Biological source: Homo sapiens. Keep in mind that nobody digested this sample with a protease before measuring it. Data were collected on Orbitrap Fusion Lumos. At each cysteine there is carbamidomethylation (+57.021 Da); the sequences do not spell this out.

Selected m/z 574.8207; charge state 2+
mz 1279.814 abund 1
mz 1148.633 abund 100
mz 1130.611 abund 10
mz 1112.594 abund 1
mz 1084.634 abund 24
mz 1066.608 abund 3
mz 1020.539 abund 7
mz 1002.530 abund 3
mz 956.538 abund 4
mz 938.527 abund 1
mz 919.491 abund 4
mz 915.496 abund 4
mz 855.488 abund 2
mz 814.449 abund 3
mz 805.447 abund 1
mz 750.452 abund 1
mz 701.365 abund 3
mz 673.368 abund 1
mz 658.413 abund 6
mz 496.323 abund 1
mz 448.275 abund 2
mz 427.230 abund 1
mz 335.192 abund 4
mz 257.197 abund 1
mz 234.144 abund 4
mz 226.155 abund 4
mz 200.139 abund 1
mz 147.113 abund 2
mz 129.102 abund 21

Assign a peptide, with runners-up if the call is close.
1. KTNM[Oxidation]PIITSK | 0.99

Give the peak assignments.
147.113,y1
234.144,y2
335.192,y3
448.275,y4
658.413,y6
805.447,y7
919.491,y8
1020.539,y9
701.365,b6
814.449,b7
915.496,b8
1002.530,b9
129.102,y1-H2O
855.488,y8-CH4SO
956.538,y9-CH4SO
427.230,b4-CH4SO
750.452,b7-CH4SO
938.527,b9-CH4SO
673.368,a6
1148.633,precursor